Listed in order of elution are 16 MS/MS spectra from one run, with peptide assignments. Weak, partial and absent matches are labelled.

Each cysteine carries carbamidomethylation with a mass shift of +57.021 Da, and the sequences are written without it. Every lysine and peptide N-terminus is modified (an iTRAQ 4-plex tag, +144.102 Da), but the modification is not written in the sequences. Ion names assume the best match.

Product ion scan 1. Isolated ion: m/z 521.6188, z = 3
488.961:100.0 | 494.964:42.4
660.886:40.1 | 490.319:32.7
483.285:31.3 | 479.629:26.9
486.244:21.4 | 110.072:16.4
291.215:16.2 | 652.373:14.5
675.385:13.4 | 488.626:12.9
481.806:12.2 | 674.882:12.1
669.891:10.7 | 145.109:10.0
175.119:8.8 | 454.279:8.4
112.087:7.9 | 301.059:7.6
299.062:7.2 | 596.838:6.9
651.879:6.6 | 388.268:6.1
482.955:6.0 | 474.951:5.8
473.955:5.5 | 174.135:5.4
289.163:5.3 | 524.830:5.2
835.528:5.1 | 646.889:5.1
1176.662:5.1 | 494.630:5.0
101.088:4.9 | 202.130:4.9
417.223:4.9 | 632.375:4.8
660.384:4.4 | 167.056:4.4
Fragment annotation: y1+ (291.22), y2+ (454.28), y5++ (490.32), b1+ (202.13), b2+ (289.16), b3+ (417.22), y5-NH3++ (481.81), y6-H3PO4++ (524.83), y8-H3PO4++ (632.38), b4-H3PO4+ (486.24), a1+ (174.14), p-H3PO4+++ (488.96), imm R-NH3 (112.09), cleaved tag (145.11)
Assignment: GSQS(ph)PKRYK
Estimated confidence: near certain, 99%
Alternatives: none

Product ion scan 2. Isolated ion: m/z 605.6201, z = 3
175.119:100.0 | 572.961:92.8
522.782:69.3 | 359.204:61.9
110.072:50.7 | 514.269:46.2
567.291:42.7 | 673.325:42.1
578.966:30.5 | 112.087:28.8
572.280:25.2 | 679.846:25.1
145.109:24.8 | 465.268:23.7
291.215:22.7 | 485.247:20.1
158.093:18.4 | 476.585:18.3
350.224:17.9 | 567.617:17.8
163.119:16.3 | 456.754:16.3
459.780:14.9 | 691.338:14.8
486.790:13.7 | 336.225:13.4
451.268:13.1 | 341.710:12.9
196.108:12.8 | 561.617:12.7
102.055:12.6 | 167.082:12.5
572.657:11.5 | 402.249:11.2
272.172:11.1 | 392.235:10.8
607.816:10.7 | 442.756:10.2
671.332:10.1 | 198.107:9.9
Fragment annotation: y1+ (175.12), y3+ (359.20), b4++ (350.22), b6++ (465.27), b7++ (522.78), y1-NH3+ (158.09), y5-H3PO4+ (485.25), y6-H3PO4+ (572.28), y7-H3PO4+ (673.33), b4-NH3++ (341.71), b5-NH3++ (392.24), b6-NH3++ (456.75), b7-NH3++ (514.27), b9-H2O++ (607.82), b11-H3PO4++ (679.85), p-H3PO4+++ (572.96), imm E (102.06), imm R-NH3 (112.09), cleaved tag (145.11)
Assignment: RRLETEDTSGS(ph)PSR
Estimated confidence: very likely, 85%
Alternatives: RRLETEDTS(ph)GSPSR (long shot, 10%)

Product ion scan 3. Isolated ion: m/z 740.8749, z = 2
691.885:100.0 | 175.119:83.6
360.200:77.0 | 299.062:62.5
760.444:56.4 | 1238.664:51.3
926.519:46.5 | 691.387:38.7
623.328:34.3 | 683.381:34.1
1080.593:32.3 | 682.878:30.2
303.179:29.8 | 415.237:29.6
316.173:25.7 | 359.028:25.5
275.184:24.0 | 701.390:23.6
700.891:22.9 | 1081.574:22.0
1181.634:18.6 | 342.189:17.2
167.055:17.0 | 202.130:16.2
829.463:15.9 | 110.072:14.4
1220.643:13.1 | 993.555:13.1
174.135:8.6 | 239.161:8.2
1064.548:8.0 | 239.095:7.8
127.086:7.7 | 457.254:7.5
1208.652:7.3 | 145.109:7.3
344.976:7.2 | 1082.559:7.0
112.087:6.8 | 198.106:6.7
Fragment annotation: y1+ (175.12), y5+ (760.44), b1+ (202.13), b2+ (303.18), b3+ (360.20), b4+ (457.25), y6-H3PO4+ (829.46), y6-H3PO4++ (415.24), y7-H3PO4+ (926.52), y9-H3PO4+ (1080.59), y10-H3PO4+ (1181.63), b3-H2O+ (342.19), b6-H3PO4+ (623.33), b10-H3PO4+ (1208.65), a1+ (174.14), a2+ (275.18), p-H3PO4++ (691.89), imm R-NH3 (112.09), cleaved tag (145.11)
Assignment: GTGPPS(ph)PTKDR
Estimated confidence: near certain, 99%
Alternatives: none

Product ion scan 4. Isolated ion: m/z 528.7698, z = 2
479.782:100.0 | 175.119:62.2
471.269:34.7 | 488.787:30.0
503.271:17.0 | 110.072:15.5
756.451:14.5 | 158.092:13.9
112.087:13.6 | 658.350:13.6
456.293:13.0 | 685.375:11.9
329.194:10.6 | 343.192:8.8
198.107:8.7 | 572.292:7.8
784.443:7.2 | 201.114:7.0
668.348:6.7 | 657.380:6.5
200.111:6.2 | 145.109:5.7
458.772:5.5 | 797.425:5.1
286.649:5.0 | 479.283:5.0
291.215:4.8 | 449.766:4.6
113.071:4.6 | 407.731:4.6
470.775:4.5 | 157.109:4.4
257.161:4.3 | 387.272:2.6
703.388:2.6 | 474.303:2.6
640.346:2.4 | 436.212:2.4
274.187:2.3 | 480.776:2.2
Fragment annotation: y1+ (175.12), y2+ (274.19), y3+ (387.27), b3+ (503.27), y1-H2O+ (157.11), y1-NH3+ (158.09), y2-NH3+ (257.16), y4-H3PO4+ (456.29), y6-H3PO4+ (658.35), b4-H3PO4+ (572.29), b4-H3PO4++ (286.65), b5-H3PO4+ (685.38), b5-H3PO4++ (343.19), b6-H3PO4+ (784.44), p-H3PO4++ (479.78), imm R-NH3 (112.09), cleaved tag (145.11)
Assignment: RSDS(ph)LVR
Estimated confidence: near certain, 99%
Alternatives: none

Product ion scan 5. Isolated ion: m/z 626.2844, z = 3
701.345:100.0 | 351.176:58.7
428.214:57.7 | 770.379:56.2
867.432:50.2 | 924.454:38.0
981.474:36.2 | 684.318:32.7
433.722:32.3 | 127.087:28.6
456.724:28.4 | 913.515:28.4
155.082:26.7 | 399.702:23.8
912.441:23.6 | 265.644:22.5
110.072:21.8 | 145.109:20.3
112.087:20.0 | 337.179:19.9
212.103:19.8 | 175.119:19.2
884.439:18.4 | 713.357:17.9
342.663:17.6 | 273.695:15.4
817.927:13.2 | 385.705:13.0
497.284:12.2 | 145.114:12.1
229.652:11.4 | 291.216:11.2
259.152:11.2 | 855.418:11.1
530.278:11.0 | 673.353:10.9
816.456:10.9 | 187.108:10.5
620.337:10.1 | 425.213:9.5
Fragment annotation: b1+ (259.15), b3+ (530.28), b3++ (265.64), b5+ (701.35), b5++ (351.18), b6++ (399.70), b7+ (855.42), b7++ (428.21), b8+ (912.44), b8++ (456.72), y2-H3PO4+ (187.11), y5-H3PO4+ (497.28), y7-H3PO4+ (713.36), y8-H3PO4+ (770.38), y9-H3PO4+ (867.43), y10-H3PO4+ (924.45), y11-H3PO4+ (981.47), b5-NH3+ (684.32), b5-NH3++ (342.66), a5+ (673.35), a8+ (884.44), int(PG-CO) (127.09), int(PG) (155.08), int(NP) (212.10), imm R-NH3 (112.09), cleaved tag (145.11)
Assignment: NRDGNPGGPGSERGPS(ph)V
Estimated confidence: very likely, 95%
Alternatives: none

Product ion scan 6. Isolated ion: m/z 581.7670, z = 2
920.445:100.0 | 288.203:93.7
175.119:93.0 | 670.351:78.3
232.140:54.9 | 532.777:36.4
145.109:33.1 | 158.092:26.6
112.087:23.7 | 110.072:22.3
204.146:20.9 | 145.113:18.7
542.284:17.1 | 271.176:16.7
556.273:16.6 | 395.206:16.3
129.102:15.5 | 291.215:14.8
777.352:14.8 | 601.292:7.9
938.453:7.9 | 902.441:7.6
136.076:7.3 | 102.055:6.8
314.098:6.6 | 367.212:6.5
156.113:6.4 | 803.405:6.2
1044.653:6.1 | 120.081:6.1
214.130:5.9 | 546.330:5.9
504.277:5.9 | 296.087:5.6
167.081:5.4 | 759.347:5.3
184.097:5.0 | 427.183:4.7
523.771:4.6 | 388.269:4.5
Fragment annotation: y1+ (175.12), y2+ (288.20), y4+ (504.28), b1+ (232.14), b2+ (395.21), y1-NH3+ (158.09), y2-NH3+ (271.18), y6-H3PO4+ (670.35), b6-H3PO4+ (777.35), a1+ (204.15), a2+ (367.21), p-H3PO4++ (532.78), imm E (102.06), imm R-NH3 (112.09), imm Y (136.08), cleaved tag (145.11)
Assignment: SYPS(ph)SELR
Estimated confidence: very likely, 90%
Alternatives: SYPSS(ph)ELR (long shot, 5%)

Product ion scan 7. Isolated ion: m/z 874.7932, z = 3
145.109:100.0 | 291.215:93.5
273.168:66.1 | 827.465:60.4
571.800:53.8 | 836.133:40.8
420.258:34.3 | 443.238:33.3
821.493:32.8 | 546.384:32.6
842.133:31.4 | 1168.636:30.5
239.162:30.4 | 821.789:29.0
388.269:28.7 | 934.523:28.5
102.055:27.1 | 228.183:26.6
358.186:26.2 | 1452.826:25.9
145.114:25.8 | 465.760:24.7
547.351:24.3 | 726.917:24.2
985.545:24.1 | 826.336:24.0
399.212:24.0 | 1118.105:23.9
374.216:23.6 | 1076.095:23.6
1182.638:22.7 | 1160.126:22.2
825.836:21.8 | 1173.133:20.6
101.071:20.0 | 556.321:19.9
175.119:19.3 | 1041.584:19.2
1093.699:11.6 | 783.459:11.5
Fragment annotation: y1+ (291.22), y2+ (420.26), y4+ (821.49), y5+ (1093.70), y5++ (547.35), y8+ (1452.83), y8++ (726.92), y9++ (783.46), y12++ (934.52), y14++ (1041.58), b1+ (273.17), b2+ (374.22), y15-H3PO4++ (1076.10), b3-H3PO4+ (443.24), b4-H3PO4+ (556.32), p-H3PO4+++ (842.13), imm Q (101.07), imm E (102.06), cleaved tag (145.11)
Assignment: QTS(ph)LTSSQLTEEKKEEK
Estimated confidence: very likely, 95%
Alternatives: none

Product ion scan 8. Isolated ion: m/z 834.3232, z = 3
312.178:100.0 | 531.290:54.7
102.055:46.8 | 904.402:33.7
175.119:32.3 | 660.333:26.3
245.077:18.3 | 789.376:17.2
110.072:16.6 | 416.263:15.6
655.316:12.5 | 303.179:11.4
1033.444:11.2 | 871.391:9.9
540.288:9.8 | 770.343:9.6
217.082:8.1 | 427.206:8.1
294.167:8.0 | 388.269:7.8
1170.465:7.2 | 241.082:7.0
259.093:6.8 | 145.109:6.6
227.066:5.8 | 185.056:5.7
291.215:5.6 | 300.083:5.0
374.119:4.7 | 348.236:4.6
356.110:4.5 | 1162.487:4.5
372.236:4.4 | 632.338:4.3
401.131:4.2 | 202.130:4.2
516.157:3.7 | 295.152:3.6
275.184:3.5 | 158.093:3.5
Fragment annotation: y1+ (175.12), y2+ (312.18), y3+ (427.21), y4+ (540.29), y5+ (655.32), y6+ (770.34), y7+ (871.39), b1+ (202.13), b2+ (303.18), b3+ (416.26), b4+ (531.29), b5+ (660.33), b6+ (789.38), b7+ (904.40), b8+ (1033.44), b9+ (1162.49), y1-NH3+ (158.09), y2-H2O+ (294.17), y2-NH3+ (295.15), y10-H3PO4+ (1170.47), a2+ (275.18), a3+ (388.27), a5+ (632.34), int(DT) (217.08), int(DE-H2O) (227.07), int(EE-H2O) (241.08), int(DE) (245.08), int(EE) (259.09), int(DEE-H2O) (356.11), int(DEE) (374.12), imm E (102.06), imm H (110.07), cleaved tag (145.11)
Assignment: GTLDEEDEEADS(ph)DTDDIDHR
Estimated confidence: near certain, 98%
Alternatives: none

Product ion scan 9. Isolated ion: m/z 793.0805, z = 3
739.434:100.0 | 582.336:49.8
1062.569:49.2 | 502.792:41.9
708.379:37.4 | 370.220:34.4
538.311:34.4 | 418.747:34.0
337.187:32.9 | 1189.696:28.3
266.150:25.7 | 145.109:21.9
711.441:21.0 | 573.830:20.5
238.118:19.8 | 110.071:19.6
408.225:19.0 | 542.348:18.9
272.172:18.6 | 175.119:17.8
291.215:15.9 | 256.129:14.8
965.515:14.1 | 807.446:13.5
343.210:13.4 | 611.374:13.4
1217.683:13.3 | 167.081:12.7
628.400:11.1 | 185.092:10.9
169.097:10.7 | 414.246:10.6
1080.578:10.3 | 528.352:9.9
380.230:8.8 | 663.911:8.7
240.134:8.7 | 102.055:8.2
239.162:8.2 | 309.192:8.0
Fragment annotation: y1+ (175.12), y2+ (272.17), y3+ (343.21), y4+ (414.25), y6+ (582.34), b5+ (611.37), b6+ (739.43), b6++ (370.22), b7++ (418.75), b9++ (502.79), b10++ (538.31), b11++ (573.83), b12+ (1217.68), y8-H3PO4+ (708.38), y9-H3PO4+ (807.45), y11-H3PO4+ (965.52), y12-H3PO4+ (1062.57), a6+ (711.44), a12+ (1189.70), int(PS-H2O) (167.08), int(AP) (169.10), int(PS) (185.09), int(APS-H2O) (238.12), int(APA) (240.13), int(APS) (256.13), int(PPA) (266.15), int(PPAA) (337.19), int(PPAAA) (408.23), cleaved tag (145.11)
Assignment: RAPAAQPPAAAAPSAVGS(ph)PAAAPR
Estimated confidence: near certain, 99%
Alternatives: none

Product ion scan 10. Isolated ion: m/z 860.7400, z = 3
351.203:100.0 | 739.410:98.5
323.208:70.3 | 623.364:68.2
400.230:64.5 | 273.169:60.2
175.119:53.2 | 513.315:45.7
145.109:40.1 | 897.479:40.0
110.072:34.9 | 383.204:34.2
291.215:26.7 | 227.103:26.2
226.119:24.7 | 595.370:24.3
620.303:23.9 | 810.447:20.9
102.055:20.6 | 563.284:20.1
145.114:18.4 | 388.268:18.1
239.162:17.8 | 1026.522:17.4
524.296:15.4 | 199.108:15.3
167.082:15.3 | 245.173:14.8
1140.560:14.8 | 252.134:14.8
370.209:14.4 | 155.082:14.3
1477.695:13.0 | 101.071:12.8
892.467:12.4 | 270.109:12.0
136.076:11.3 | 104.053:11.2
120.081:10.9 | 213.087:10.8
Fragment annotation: y1+ (175.12), y3+ (400.23), y4+ (513.32), y6+ (739.41), y6++ (370.21), y7+ (810.45), y8+ (897.48), y9+ (1026.52), y10+ (1140.56), b1+ (273.17), b4+ (524.30), b5+ (623.36), y3-NH3+ (383.20), a1+ (245.17), a5+ (595.37), int(PG) (155.08), int(PT) (199.11), int(PQ) (226.12), int(PE) (227.10), int(PPG) (252.13), int(PPGV) (351.20), imm Q (101.07), imm E (102.06), cleaved tag (145.11)
Assignment: QPPGVPNGPSS(ph)PTNESAPELPQR
Estimated confidence: toss-up, 60%
Alternatives: QPPGVPNGPS(ph)SPTNESAPELPQR (long shot, 15%); QPPGVPNGPSSPT(ph)NESAPELPQR (long shot, 15%)

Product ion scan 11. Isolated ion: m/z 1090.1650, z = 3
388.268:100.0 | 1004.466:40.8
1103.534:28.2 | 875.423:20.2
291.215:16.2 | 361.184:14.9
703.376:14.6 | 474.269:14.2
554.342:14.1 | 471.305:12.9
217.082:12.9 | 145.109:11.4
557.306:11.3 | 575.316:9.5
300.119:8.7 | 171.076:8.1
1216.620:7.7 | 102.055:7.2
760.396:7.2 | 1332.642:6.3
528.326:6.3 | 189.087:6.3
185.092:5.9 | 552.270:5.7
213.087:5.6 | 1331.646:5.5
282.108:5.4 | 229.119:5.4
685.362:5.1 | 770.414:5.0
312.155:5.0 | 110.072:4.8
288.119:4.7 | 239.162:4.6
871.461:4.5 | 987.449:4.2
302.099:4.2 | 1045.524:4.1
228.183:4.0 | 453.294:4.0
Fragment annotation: y1+ (291.22), y2+ (388.27), y7+ (987.45), b2+ (361.18), b3+ (474.27), b4+ (575.32), b5+ (703.38), b6+ (760.40), b7+ (875.42), b8+ (1004.47), b9+ (1103.53), b10+ (1216.62), b11+ (1331.65), y3-H3PO4+ (471.31), b4-H2O+ (557.31), b5-H2O+ (685.36), int(TS-H2O) (171.08), int(TS) (189.09), int(DT) (217.08), int(DL) (229.12), int(SEA) (288.12), int(GDE) (302.10), imm E (102.06), cleaved tag (145.11), b11+ isotope (1332.64)
Assignment: TDLTQGDEVIDTTSEAGETSSTSETT(ph)PK
Estimated confidence: very likely, 95%
Alternatives: none

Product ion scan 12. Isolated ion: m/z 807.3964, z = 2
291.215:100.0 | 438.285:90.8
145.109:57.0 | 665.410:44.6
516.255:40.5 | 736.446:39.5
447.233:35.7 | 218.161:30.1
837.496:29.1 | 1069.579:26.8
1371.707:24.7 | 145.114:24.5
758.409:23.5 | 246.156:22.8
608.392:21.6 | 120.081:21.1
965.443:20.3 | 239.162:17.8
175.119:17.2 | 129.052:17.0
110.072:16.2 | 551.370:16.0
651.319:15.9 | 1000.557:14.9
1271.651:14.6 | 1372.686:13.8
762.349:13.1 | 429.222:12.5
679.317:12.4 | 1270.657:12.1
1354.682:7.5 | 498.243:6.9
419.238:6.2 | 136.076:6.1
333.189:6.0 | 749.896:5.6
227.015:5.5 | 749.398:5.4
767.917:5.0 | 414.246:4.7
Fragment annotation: y1+ (291.22), y2+ (438.29), y3+ (551.37), y4+ (608.39), y5+ (665.41), y6+ (736.45), y7+ (837.50), y8+ (1000.56), b1+ (246.16), b2+ (333.19), b3+ (447.23), y9-H3PO4+ (1069.58), y11-H3PO4+ (1270.66), b3-H2O+ (429.22), b4-H3PO4+ (516.26), b5-H3PO4+ (679.32), b9-H3PO4+ (965.44), a1+ (218.16), a3+ (419.24), p-H3PO4++ (758.41), imm F (120.08), imm Y (136.08), cleaved tag (145.11), y11-H3PO4+ isotope (1271.65)
Assignment: TSNS(ph)YTAGGLFK
Estimated confidence: near certain, 99%
Alternatives: none

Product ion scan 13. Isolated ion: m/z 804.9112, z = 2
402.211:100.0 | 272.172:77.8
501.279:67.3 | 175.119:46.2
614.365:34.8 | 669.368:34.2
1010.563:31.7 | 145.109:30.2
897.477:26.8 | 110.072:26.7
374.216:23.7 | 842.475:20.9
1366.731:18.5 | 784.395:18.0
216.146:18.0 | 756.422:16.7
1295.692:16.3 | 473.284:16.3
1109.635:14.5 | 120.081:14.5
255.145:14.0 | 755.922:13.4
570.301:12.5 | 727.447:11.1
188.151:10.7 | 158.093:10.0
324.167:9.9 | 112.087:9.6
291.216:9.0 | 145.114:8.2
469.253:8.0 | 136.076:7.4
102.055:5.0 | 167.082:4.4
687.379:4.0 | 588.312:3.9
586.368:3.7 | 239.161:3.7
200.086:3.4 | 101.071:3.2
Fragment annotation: y1+ (175.12), y2+ (272.17), b1+ (216.15), b3+ (402.21), b4+ (501.28), b5+ (614.37), b6+ (727.45), b7+ (842.48), y1-NH3+ (158.09), y2-NH3+ (255.15), y4-H3PO4+ (469.25), y5-H3PO4+ (570.30), y6-H3PO4+ (669.37), y7-H3PO4+ (784.40), y8-H3PO4+ (897.48), y9-H3PO4+ (1010.56), y10-H3PO4+ (1109.64), y12-H3PO4+ (1295.69), a1+ (188.15), a3+ (374.22), a4+ (473.28), a5+ (586.37), p-H3PO4++ (755.92), imm Q (101.07), imm E (102.06), imm R-NH3 (112.09), cleaved tag (145.11), p-H3PO4++ isotope (756.42)
Assignment: AGEVLLDVTQS(ph)PR
Estimated confidence: near certain, 98%
Alternatives: none

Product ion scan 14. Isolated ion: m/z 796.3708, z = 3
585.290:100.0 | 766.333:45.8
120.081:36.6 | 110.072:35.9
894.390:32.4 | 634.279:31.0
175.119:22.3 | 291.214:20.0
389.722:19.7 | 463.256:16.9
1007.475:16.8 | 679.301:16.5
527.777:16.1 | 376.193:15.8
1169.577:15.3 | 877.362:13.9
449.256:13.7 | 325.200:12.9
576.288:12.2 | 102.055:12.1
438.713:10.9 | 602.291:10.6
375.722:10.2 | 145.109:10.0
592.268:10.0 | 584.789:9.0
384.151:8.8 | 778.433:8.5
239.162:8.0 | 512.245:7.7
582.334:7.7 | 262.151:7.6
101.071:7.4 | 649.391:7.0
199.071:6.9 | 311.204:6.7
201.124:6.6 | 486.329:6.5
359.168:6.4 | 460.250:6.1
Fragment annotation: y1+ (175.12), y2+ (262.15), y3+ (376.19), y5+ (592.27), y6+ (679.30), y7+ (766.33), y8+ (894.39), y9+ (1007.48), b4++ (438.71), b5++ (512.25), b7++ (634.28), y3-NH3+ (359.17), y8-NH3+ (877.36), b2-H3PO4+ (486.33), b3-H3PO4+ (649.39), b3-H3PO4++ (325.20), b4-H3PO4+ (778.43), b4-H3PO4++ (389.72), b5-H3PO4++ (463.26), b6-H3PO4++ (527.78), b7-H3PO4+ (1169.58), b7-H3PO4++ (585.29), imm Q (101.07), imm E (102.06), imm F (120.08), cleaved tag (145.11)
Assignment: KS(ph)YEFEDLLQSSSENSR
Estimated confidence: near certain, 99%
Alternatives: none

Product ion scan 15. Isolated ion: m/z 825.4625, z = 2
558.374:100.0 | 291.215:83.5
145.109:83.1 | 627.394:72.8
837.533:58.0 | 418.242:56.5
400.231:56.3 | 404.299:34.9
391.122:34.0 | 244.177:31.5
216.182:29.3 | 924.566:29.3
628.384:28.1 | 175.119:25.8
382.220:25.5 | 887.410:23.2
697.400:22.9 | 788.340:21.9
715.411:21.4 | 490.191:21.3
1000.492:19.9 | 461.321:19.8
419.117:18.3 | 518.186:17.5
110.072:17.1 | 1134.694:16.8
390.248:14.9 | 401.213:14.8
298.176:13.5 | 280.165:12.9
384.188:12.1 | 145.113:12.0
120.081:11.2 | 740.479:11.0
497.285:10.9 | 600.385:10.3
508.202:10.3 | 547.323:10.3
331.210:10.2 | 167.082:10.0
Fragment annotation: y1+ (291.22), y2+ (404.30), y3+ (461.32), y4+ (558.37), b1+ (244.18), b2+ (331.21), b3+ (418.24), b5+ (628.38), b6+ (715.41), y5-H3PO4+ (627.39), y6-H3PO4+ (740.48), y7-H3PO4+ (837.53), y8-H3PO4+ (924.57), y10-H3PO4+ (1134.69), b3-H2O+ (400.23), b4-H2O+ (497.29), b6-H2O+ (697.40), a1+ (216.18), a3+ (390.25), a5+ (600.39), int(SPL-H2O) (280.17), int(SPL) (298.18), cleaved tag (145.11)
Assignment: VSSPLSPLS(ph)PGIK
Estimated confidence: near certain, 99%
Alternatives: none

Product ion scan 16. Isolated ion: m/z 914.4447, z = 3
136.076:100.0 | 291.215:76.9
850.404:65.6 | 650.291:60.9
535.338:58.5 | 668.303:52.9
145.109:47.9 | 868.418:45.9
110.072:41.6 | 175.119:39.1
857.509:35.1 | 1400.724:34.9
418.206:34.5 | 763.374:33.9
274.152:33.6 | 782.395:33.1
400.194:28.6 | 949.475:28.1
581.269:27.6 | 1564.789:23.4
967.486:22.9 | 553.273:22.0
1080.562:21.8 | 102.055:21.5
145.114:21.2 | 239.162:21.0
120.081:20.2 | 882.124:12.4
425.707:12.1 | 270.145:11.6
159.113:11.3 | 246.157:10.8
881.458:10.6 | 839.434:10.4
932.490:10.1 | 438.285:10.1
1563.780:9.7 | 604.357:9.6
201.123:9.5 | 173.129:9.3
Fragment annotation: y1+ (291.22), y2+ (438.29), y3+ (535.34), b1+ (274.15), b3+ (418.21), b4+ (581.27), b5+ (668.30), b7+ (868.42), b8+ (967.49), b9+ (1080.56), y4-H3PO4+ (604.36), y6-H3PO4+ (857.51), y11-H3PO4+ (1400.72), y12-H3PO4+ (1563.78), y12-H3PO4++ (782.40), b3-H2O+ (400.19), b5-H2O+ (650.29), b6-H2O+ (763.37), b7-H2O+ (850.40), b8-H2O+ (949.48), a1+ (246.16), a4+ (553.27), int(SI-CO) (173.13), int(SI) (201.12), imm E (102.06), imm F (120.08), imm Y (136.08), cleaved tag (145.11)
Assignment: EGSYSISVLYGEEEVPRS(ph)PFK
Estimated confidence: near certain, 99%
Alternatives: none

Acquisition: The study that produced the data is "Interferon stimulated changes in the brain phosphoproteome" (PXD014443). The sample was taken from Mus musculus. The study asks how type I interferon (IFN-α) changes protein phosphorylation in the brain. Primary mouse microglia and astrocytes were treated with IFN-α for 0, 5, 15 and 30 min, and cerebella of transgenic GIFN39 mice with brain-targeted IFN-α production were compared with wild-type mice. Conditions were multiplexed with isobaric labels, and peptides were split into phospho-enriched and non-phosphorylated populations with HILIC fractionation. Sample conditions: material: primary astrocytes; extract: singly phosphorylated peptides; fraction: 2. The peptides come from proteins digested with trypsin. Measurements were performed with Q Exactive as the instrument.